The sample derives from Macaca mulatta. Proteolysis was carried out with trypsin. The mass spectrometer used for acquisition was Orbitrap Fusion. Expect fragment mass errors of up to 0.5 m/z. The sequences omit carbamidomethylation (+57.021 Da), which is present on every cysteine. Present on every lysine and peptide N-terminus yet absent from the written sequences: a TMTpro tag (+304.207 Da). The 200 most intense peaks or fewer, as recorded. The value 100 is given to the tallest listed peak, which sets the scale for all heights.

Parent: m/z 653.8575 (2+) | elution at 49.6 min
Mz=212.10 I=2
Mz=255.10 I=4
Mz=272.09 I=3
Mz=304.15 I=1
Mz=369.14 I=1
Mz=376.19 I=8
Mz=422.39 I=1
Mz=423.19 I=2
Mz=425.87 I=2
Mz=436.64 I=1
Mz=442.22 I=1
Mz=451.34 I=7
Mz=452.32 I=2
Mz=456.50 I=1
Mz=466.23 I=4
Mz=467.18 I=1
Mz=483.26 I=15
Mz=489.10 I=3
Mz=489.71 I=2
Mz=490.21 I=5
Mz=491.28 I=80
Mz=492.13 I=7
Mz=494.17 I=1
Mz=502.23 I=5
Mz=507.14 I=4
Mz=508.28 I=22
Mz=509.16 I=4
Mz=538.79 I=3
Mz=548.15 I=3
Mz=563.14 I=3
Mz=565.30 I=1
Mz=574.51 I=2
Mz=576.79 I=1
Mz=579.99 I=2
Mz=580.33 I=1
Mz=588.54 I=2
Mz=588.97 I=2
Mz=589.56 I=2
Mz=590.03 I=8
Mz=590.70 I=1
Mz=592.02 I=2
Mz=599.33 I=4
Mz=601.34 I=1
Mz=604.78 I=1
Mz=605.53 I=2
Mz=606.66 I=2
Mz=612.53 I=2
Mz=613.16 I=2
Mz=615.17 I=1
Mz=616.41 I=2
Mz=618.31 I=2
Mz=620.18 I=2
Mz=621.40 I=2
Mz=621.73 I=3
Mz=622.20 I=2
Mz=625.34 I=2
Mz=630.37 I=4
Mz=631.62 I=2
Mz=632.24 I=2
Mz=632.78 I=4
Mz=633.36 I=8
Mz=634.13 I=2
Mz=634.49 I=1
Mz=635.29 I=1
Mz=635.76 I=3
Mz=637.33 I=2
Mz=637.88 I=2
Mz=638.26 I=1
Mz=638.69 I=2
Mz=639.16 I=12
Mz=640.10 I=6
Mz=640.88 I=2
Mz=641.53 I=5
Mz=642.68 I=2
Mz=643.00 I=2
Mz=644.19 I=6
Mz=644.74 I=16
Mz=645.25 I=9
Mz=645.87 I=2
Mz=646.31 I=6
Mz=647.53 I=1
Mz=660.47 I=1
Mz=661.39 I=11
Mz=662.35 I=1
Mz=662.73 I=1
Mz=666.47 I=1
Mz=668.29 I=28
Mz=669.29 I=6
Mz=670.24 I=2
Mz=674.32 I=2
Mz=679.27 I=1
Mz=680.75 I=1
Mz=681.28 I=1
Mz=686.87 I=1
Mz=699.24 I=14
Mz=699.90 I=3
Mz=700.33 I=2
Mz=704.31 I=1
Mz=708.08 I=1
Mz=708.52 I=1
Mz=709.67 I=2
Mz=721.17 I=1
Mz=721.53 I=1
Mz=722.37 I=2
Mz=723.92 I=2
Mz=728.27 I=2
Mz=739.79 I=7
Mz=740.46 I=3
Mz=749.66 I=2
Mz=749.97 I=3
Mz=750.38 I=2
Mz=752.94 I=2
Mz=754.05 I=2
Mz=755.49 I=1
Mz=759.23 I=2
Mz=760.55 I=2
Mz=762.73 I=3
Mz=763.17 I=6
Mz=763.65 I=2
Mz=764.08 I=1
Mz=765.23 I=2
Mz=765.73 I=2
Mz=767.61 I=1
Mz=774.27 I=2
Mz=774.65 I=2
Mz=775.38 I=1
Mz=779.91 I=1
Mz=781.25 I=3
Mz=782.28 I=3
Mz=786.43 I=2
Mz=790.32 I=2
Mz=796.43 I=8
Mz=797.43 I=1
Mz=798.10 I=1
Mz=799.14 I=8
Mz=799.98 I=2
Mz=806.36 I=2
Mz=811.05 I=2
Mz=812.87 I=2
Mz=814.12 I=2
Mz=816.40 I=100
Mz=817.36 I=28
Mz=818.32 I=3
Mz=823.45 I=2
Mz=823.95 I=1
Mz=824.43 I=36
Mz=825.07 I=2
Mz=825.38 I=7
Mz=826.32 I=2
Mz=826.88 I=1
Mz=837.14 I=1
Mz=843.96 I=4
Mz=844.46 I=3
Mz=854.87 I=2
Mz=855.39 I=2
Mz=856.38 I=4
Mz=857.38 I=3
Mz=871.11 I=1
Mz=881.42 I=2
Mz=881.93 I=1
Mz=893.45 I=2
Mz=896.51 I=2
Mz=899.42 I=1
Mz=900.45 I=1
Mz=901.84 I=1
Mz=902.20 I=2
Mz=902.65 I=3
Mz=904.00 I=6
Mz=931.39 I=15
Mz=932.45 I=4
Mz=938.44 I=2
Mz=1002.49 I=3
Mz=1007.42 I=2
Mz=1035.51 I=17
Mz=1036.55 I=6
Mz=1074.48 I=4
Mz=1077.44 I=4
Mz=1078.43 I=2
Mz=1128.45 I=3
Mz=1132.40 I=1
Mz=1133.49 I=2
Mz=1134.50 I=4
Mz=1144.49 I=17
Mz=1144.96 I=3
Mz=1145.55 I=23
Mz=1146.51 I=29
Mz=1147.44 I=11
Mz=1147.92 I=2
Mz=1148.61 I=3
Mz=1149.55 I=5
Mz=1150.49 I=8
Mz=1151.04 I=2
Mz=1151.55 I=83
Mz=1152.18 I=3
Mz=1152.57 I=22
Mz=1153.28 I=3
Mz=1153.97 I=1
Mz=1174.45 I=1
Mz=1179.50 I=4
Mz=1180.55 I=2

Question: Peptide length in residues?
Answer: It has 9 residues.

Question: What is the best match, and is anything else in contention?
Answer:
1. ADGLYPNPR	0.99

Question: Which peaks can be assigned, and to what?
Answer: 255.10 y2-NH3+, 272.09 y2+, 376.19 b1+, 483.26 y4+, 491.28 b2+, 492.13 b2+ isotope, 644.74 parent-H2O++, 661.39 b4+, 662.35 b4+ isotope, 796.43 a5+, 816.40 y7+, 817.36 y7+ isotope, 824.43 b5+, 931.39 y8+, 932.45 y8+ isotope, 1035.51 b7+, 1036.55 b7+ isotope

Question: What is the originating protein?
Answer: Chitotriosidase-1 (CHIT1, F7E1Y2), residues 439 to 447 (not unique: other genes encoding it, 1).

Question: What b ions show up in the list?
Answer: b1, b2, b4, b5 and b7.

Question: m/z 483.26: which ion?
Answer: Identity of m/z 483.26: y4+ - the last 4 residues (PNPR), charge 1+.